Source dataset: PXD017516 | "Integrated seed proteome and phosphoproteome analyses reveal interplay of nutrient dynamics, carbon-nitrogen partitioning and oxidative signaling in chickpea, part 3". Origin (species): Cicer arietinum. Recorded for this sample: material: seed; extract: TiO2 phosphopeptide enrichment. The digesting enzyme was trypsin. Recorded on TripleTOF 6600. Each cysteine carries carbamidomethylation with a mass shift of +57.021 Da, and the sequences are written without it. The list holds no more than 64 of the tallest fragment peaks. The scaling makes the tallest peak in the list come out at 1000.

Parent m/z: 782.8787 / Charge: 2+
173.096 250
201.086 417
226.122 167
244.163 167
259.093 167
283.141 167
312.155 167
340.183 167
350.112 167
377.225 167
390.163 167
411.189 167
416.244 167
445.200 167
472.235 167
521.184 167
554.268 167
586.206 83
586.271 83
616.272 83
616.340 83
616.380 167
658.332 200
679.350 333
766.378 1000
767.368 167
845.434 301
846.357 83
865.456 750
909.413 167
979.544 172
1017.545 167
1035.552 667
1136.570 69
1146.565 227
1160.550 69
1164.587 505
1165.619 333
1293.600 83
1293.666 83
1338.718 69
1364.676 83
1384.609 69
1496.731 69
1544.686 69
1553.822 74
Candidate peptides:
* EAAEEGLVSSSQMVK - 0.99
Modified residues: none
Precursor error: -1.4 ppm
Bond coverage: 7 of 14
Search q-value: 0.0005
From protein: Uncharacterized protein LOC101495970 (LOC101495970, A0A1S2Z6C2)
Neutral mass: 1563.743 Da
Order taken from the database: E1-A2, A3-E4, G6-L7, S10-Q12, M13-K15
What each peak is: 173.096 = a2, 201.086 = b2, 259.093 = int. EE, 377.225 = y3, 390.163 = int. SSSQ, 679.350 = y6, 766.378 = y7, 865.456 = y8, 1017.545 = y10-18, 1035.552 = y10, 1146.565 = y11-18, 1164.587 = y11, 1364.676 = y13